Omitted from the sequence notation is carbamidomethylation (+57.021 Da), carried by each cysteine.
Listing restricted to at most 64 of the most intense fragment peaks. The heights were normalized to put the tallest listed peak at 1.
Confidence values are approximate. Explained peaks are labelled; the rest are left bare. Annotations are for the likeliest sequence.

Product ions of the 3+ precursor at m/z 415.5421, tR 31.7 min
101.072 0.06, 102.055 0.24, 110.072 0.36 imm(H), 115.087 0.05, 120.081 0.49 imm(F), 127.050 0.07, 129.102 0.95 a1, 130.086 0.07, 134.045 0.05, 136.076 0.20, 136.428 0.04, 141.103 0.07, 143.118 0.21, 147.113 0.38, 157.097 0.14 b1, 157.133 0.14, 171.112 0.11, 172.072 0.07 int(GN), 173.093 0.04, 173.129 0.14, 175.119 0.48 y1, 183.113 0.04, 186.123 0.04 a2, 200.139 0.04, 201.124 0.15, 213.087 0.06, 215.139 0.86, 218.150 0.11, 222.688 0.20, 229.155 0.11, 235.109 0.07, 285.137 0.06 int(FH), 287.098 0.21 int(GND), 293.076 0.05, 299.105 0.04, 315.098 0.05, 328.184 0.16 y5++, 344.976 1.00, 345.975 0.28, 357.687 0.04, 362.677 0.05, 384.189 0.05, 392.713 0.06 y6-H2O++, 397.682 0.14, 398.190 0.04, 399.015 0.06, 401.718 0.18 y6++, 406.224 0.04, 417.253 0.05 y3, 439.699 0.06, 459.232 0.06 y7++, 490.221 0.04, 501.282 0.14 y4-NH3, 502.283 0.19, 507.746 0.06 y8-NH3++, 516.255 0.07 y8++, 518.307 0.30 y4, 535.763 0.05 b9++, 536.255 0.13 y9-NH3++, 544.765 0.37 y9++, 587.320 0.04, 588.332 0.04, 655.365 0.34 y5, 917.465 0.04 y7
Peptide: [Carbamyl]-LGNDFHTNKR 99%
Calculated mass: 1243.6058 Da
Precursor error: -1.1 ppm
Backbone bonds with an ion: 8 of 9
Protein's organism: Homo sapiens
Measured neutral mass: 1243.604 Da
Order not shown by the fragments: N8-K9

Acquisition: This one is from Homo sapiens. Experimental condition: material: liver tissue; method: LC-MS/MS, Q Exactive HF. The sample was digested using trypsin. The method of fragmentation was HCD.